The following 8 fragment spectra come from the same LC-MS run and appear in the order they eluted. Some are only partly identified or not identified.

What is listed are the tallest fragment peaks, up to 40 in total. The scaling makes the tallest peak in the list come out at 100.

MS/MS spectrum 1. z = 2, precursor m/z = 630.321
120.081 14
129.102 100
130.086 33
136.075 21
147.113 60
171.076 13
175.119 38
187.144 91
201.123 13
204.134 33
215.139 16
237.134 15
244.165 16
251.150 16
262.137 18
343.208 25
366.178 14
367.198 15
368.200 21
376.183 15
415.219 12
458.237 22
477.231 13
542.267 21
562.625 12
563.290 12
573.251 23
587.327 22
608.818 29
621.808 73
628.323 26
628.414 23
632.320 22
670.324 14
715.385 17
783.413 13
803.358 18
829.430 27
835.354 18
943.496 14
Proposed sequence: [Carbamyl]-RQVDQLTNDK
Confidence in the match: strong, 85%
Other contenders: none in contention
Share of listed intensity explained: 35%
Assignments: 147.113 is y1 | 262.137 is y2 | 376.183 is y3 | 477.231 is y4 | 542.267 is b4 | 670.324 is b5 | 783.413 is b6 | 129.102 is y1-H2O | 130.086 is y1-NH3 | 621.808 is p-NH3 2+

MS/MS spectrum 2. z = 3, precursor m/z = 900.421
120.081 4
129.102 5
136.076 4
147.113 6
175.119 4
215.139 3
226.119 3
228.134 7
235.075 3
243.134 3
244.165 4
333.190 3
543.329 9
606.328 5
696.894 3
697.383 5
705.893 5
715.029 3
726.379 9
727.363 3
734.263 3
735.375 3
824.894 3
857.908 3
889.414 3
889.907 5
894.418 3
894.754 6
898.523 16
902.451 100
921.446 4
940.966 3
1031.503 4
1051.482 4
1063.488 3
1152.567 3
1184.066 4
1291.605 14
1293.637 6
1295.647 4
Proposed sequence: N[Ammonia-loss]NRQPYAVSELAGHQTSAESWGTGR
Confidence in the match: very weak, 15%
Other contenders: NN[Ammonia-loss]RQPYAVSELAGHQTSAESWGTGR, very weak, 15%
Assignments (best match): 175.119 is y1 | 333.190 is y3 | 1051.482 is y10 | 824.894 is b15 2+ | 894.418 is p-H2O 3+ | 894.754 is p-NH3 3+ | 136.076 is imm Y

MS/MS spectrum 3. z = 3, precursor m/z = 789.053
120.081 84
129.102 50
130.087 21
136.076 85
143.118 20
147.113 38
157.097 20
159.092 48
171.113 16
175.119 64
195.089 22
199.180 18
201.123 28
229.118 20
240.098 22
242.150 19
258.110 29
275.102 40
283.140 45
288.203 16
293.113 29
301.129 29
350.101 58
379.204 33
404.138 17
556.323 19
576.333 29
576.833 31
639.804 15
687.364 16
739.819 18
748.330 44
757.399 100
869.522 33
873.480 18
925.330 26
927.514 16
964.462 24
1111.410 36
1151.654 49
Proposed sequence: SRGVGVFGDM[Oxidation]AQDTGIPADIWR picked at isotope +1
Confidence in the match: weak, 45%
Other contenders: SRGVGVFGDM[Oxidation]AQ[Deamidated]DTGIPADIWR, very weak, 15%
Assignments (best match): 175.119 is y1 | 757.399 is y6 | 379.204 is y6 2+ | 927.514 is y8 | 556.323 is b6 | 120.081 is imm F | 159.092 is imm W

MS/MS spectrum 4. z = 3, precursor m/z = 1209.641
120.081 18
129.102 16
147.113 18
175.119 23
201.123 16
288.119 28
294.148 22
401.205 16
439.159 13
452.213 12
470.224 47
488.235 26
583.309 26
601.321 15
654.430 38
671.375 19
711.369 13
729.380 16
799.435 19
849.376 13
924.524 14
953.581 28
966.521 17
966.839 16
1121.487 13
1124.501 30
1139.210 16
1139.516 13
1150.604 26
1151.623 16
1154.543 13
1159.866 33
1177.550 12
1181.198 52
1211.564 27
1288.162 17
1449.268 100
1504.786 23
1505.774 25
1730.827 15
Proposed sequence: ATDLSIQPPSADLEVQAGQVDVKLPEGPVPEGAGLK picked at isotope +1
Confidence in the match: strong, 90%
Other contenders: none in contention
Share of listed intensity explained: 46%
Assignments: 147.113 is y1 | 671.375 is y7 | 924.524 is y10 | 1150.604 is y12 | 1449.268 is y29 2+ | 288.119 is b3 | 401.205 is b4 | 488.235 is b5 | 601.321 is b6 | 729.380 is b7 | 129.102 is y1-H2O | 1504.786 is y30-NH3 2+ | 470.224 is b5-H2O | 583.309 is b6-H2O | 711.369 is b7-H2O | 201.123 is LS internal

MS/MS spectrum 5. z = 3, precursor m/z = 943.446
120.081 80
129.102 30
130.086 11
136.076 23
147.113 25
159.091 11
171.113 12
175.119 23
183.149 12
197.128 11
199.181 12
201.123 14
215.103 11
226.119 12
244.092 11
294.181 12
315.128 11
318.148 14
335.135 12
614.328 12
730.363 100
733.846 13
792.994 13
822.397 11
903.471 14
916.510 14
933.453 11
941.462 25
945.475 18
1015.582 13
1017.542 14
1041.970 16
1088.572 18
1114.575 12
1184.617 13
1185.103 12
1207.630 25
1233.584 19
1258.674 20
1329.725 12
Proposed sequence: VDFPTAIGMVVERDDGSTLM[Oxidation]EIDGDK picked at isotope +2
Confidence in the match: weak, 40%
Other contenders: VDFPTAIGM[Oxidation]VVERDDGSTLMEIDGDK picked at isotope +2, very weak, 20%
Assignments (best match): 147.113 is y1 | 1041.970 is y19 2+ | 215.103 is b2 | 129.102 is y1-H2O | 130.086 is y1-NH3 | 120.081 is imm F

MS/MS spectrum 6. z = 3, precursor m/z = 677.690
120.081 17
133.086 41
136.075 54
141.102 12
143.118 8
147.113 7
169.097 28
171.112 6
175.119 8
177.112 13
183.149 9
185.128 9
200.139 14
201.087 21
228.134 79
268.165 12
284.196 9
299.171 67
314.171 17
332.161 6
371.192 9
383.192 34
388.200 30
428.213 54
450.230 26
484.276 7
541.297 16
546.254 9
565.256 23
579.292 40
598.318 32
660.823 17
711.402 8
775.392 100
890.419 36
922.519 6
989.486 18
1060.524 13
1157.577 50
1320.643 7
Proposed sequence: [Carbamyl]-AIAELGIYPAVDPLDSTSR
Confidence in the match: strong, 90%
Other contenders: none in contention
Share of listed intensity explained: 89%
Assignments: 175.119 is y1 | 450.230 is y4 | 565.256 is y5 | 775.392 is y7 | 388.200 is y7 2+ | 890.419 is y8 | 989.486 is y9 | 1060.524 is y10 | 1157.577 is y11 | 579.292 is y11 2+ | 1320.643 is y12 | 660.823 is y12 2+ | 228.134 is b2 | 299.171 is b3 | 428.213 is b4 | 541.297 is b5 | 598.318 is b6 | 711.402 is b7 | 200.139 is a2 | 141.102 is PA-CO internal | 143.118 is LG-CO internal | 169.097 is PA internal | 171.112 is LG internal | 185.128 is IA internal | 201.087 is AE internal | 268.165 is PAV internal | 284.196 is LGI internal | 314.171 is IAE internal | 332.161 is YPA internal | 371.192 is AELG internal | 383.192 is PAVD internal | 136.075 is imm Y

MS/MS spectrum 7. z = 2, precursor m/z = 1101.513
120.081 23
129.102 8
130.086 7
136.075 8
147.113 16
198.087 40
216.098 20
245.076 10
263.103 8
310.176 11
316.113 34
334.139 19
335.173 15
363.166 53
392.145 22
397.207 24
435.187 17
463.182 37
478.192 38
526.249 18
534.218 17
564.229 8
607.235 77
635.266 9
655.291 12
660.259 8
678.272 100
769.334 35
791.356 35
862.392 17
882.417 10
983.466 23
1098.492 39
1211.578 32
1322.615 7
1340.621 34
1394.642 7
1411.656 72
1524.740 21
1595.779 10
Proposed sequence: [Carbamyl]-TAFDEAIAELDTLNEESYK
Confidence in the match: strong, 90%
Other contenders: none in contention
Share of listed intensity explained: 95%
Assignments: 147.113 is y1 | 310.176 is y2 | 397.207 is y3 | 526.249 is y4 | 655.291 is y5 | 769.334 is y6 | 882.417 is y7 | 983.466 is y8 | 1098.492 is y9 | 1211.578 is y10 | 1340.621 is y11 | 1411.656 is y12 | 1524.740 is y13 | 1595.779 is y14 | 216.098 is b2 | 363.166 is b3 | 478.192 is b4 | 607.235 is b5 | 678.272 is b6 | 791.356 is b7 | 862.392 is b8 | 129.102 is y1-H2O | 130.086 is y1-NH3 | 1322.615 is y11-H2O | 1394.642 is y12-NH3 | 198.087 is b2-H2O | 660.259 is b6-H2O | 335.173 is a3 | 245.076 is DE internal | 263.103 is FD internal | 316.113 is DEA internal | 334.139 is AFD internal | 392.145 is FDE internal | 463.182 is AFDE internal | 120.081 is imm F | 136.075 is imm Y

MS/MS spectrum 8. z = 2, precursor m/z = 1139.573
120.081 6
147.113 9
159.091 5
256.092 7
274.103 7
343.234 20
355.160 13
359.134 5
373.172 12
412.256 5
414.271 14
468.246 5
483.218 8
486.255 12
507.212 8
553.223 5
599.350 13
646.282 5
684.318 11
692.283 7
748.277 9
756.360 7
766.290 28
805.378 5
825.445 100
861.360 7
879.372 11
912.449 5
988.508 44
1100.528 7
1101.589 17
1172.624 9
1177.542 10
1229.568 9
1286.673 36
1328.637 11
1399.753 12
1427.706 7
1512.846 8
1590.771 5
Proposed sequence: DGTVLC[Trioxidation]ELINALYPEGQAPVK
Confidence in the match: strong, 90%
Other contenders: none in contention
Share of listed intensity explained: 81%
Assignments: 147.113 is y1 | 343.234 is y3 | 414.271 is y4 | 599.350 is y6 | 825.445 is y8 | 988.508 is y9 | 1101.589 is y10 | 1172.624 is y11 | 1286.673 is y12 | 1399.753 is y13 | 1512.846 is y14 | 274.103 is b3 | 373.172 is b4 | 486.255 is b5 | 766.290 is b7 | 879.372 is b8 | 1177.542 is b11 | 256.092 is b3-H2O | 355.160 is b4-H2O | 468.246 is b5-H2O | 748.277 is b7-H2O | 861.360 is b8-H2O | 412.256 is LINA internal | 483.218 is PEGQA internal | 507.212 is LC[Trioxidation]EL internal

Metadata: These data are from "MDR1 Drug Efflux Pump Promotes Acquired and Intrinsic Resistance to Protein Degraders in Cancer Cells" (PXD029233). Organism: Homo sapiens. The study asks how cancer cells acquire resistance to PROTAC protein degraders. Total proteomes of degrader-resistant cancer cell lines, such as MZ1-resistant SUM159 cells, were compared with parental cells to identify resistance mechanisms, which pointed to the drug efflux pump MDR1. Experimental condition: strain: SUM159; material: cancer cells; resistance: MZ1-resistant; extract: total proteome. For digestion, trypsin was used. Acquired with HCD fragmentation.